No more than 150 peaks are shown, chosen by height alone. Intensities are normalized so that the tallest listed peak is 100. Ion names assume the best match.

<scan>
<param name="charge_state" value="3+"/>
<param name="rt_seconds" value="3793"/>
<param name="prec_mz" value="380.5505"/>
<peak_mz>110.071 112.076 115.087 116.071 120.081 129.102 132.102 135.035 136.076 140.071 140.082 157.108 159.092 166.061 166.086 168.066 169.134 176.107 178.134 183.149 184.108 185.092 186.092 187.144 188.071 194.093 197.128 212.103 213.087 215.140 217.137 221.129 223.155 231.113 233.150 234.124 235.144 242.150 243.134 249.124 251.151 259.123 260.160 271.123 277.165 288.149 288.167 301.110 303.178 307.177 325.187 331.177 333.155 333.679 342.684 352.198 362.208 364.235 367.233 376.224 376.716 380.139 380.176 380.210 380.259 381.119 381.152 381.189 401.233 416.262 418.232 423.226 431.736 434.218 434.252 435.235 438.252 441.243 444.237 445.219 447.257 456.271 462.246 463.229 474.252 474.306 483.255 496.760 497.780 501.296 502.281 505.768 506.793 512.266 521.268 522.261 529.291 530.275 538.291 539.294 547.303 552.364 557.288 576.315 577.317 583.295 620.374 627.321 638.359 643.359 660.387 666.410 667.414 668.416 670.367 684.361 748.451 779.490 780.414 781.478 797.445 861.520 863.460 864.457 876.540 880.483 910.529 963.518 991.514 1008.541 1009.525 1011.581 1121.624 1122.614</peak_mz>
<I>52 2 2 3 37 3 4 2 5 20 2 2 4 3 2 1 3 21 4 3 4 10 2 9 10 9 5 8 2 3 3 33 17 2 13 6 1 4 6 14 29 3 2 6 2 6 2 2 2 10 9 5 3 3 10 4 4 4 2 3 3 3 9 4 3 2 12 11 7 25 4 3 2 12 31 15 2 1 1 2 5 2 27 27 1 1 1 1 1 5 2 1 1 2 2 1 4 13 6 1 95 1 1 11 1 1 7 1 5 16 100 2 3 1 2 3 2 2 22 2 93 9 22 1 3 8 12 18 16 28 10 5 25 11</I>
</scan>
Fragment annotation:
132.10  y1
260.16  y2
416.26  y3
547.30  y4
660.39  y5
797.45  y6
910.53  y7
1011.58  y8
880.48  b7
1008.54  b8
242.15  y2-18
243.13  y2-17
529.29  y4-18
530.28  y4-17
643.36  y5-17
780.41  y6-17
447.26  y7-17^2
497.78  y8-17^2
212.10  b2-18
213.09  b2-17
325.19  b3-18
462.25  b4-18
463.23  b4-17
576.32  b5-17
288.17  b5-18^2
863.46  b7-17
431.74  b7-18^2
991.51  b8-17
187.14  internal TL-28
197.13  internal TL-18
215.14  internal TL
223.16  internal LH-28
251.15  internal LH
288.15  internal MR
352.20  internal TLH
364.24  internal LHL
401.23  internal LMR
538.29  internal HLMR
110.07  immonium H
539.29  internal HLMR iso1
577.32  b5-17 iso1
864.46  b7-17 iso1
Best hit: QTLHLMRQL, very strong, 99%
Chemical formula: C49H86N16O13S
Calculated monoisotopic mass: 1138.6281 Da
Precursor error: +1.4 ppm
Share of listed intensity explained: 57%
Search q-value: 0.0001
Protein: Serine/threonine-protein kinase RIO3 (RIOK3, O14730)
Protein positions: 388-396
Taxon: Homo sapiens
Precursor neutral mass: 1138.630 Da
Order not fixed by the main ion series: none

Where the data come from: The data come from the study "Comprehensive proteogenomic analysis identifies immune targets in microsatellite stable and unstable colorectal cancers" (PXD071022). Species of origin: Homo sapiens. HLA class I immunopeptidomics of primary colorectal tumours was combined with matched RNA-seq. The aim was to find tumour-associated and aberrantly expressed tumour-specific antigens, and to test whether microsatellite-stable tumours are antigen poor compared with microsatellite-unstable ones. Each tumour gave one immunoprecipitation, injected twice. Sample details: material: primary tumor tissue (colon); clinical group: colorectal adenocarcinoma; extract: HLA class I peptides (W6/32 immunoprecipitation). Data were acquired on peptides that had not been treated with a protease. Instrument | Orbitrap Ascend.